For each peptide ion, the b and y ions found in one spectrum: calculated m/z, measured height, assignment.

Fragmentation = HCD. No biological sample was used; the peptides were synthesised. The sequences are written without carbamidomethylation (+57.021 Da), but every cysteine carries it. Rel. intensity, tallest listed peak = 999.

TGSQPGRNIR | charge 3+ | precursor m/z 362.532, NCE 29
159.0764 143 = b2
175.1190 251 = y1
308.1879 29 = y5^2
356.7143 607 = y6^2
402.2459 39 = y3
420.7436 77 = y7^2
464.2596 396 = y8^2
492.7703 999 = y9^2
712.4213 80 = y6

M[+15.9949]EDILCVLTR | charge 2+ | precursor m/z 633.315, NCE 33
175.1190 108 = y1
276.1666 155 = y2
277.0853 349 = b2
324.6785 9 = y5^2
381.2206 20 = y6^2
389.2507 241 = y3
392.1122 564 = b3
488.3191 201 = y4
505.1963 178 = b4
618.2803 37 = b5
648.3497 778 = y5
761.4338 999 = y6
778.3110 13 = b6
874.5179 353 = y7
989.5448 666 = y8
1118.5874 136 = y9

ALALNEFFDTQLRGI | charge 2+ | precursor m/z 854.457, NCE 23
132.1019 3 = y1
185.1284 333 = b2
189.1234 18 = y2
256.1656 999 = b3
345.2245 531 = y3
369.2496 376 = b4
458.3085 375 = y4
483.2926 199 = b5
548.7929 7 = y9^2
586.3671 234 = y5
612.3351 363 = b6
670.3357 91 = y11^2
687.4148 326 = y6
726.8777 344 = y12^2
759.4036 191 = b7
760.3988 594 = b13^2
762.3963 364 = y13^2
788.9095 172 = b14^2
802.4418 606 = y7
818.9383 33 = y14^2
906.4720 115 = b8
949.5101 788 = y8
1021.4989 89 = b9
1096.5786 733 = y9
1122.5466 62 = b10
1225.6212 326 = y10
1250.6052 74 = b11
1339.6641 558 = y11
1363.6892 79 = b12
1452.7482 100 = y12
1523.7853 81 = y13

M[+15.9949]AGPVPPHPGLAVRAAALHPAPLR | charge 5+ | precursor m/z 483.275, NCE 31
175.1190 131 = y1
193.1315 28 = y3^2
219.0798 354 = b2
276.1013 86 = b3
277.1765 617 = y5^2
288.2030 13 = y2
345.7059 82 = y6^2
385.2558 577 = y3
437.7665 119 = y8^2
456.2929 160 = y4
472.2224 139 = b5
504.9756 34 = y15^3
508.8036 11 = y10^2
537.3265 779 = y16^3
553.3456 999 = y5
569.2752 28 = b6
571.2948 14 = b12^2
574.9872 15 = b18^3
583.0128 205 = y17^3
615.3637 120 = y18^3
647.7147 652 = y19^3
666.3279 50 = b7
671.9069 12 = y13^2
690.4045 35 = y6
728.4490 17 = y14^2
756.9597 107 = y15^2
805.4861 500 = y16^2
861.9772 26 = b18^2
874.0156 40 = y17^2
874.5258 53 = y8

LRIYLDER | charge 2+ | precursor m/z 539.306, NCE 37
175.1190 594 = y1
270.1924 150 = b2
304.1616 999 = y2
383.2765 28 = b3
387.7291 7 = b6^2
419.1885 49 = y3
482.7642 46 = y7^2
532.2725 87 = y4
546.3398 111 = b4
659.4239 100 = b5
695.3359 276 = y5
774.4509 886 = b6
808.4199 358 = y6
903.4935 143 = b7

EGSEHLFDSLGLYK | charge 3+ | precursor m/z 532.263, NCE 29
147.1128 188 = y1
297.1865 42 = y5^2
310.1761 376 = y2
423.2602 78 = y3
480.2816 999 = y4
593.3657 217 = y5
596.8217 57 = y10^2
680.3978 254 = y6
704.8590 22 = y12^2
733.3698 79 = y13^2
795.4247 258 = y7
942.4931 90 = y8

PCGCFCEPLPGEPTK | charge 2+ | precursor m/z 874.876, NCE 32
147.1128 160 = y1
248.1605 107 = y2
258.0907 256 = b2
315.1122 126 = b3
345.2133 681 = y3
474.2558 33 = y4
475.1428 162 = b4
531.2773 66 = y5
622.2112 76 = b5
628.3301 999 = y6
741.4141 34 = y7
782.2419 48 = b6
838.4669 325 = y8
911.2845 147 = b7
967.5095 66 = y9
1008.3372 47 = b8
1121.4213 122 = b9
1127.5402 99 = y10
1274.6085 48 = y11
1404.5381 32 = b12
1491.6606 91 = y13

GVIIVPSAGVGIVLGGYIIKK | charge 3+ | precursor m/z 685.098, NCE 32
147.1128 49 = y1
157.0972 75 = b2
270.1812 403 = b3
275.2078 47 = y2
383.2653 205 = b4
388.2918 21 = y3
482.3337 57 = b5
580.8737 12 = y11^2
658.9186 17 = y13^2
694.4372 41 = y14^2
737.9532 25 = y15^2
778.4822 87 = y7
786.4796 999 = y16^2
794.4771 35 = b9
836.0138 309 = y17^2
891.5662 73 = y8
892.5558 101 = y18^2
893.5455 59 = b10
990.6346 109 = y9
1103.7188 29 = y10
1160.7401 114 = y11
1162.7194 17 = b13
1259.8086 19 = y12
1316.8301 33 = y13
1571.9519 18 = y16

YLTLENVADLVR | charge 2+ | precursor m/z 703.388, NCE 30
175.1190 109 = y1
274.1874 52 = y2
277.1547 473 = b2
378.2024 294 = b3
387.2714 154 = y3
491.2864 29 = b4
502.2984 135 = y4
514.7904 21 = y9^2
565.3142 34 = y10^2
573.3355 481 = y5
620.3290 24 = b5
621.8563 6 = y11^2
672.4039 173 = y6
734.3719 12 = b6
786.4468 563 = y7
833.4404 22 = b7
904.4775 5 = b8
915.4894 823 = y8
1028.5735 464 = y9
1129.6212 999 = y10
1242.7052 37 = y11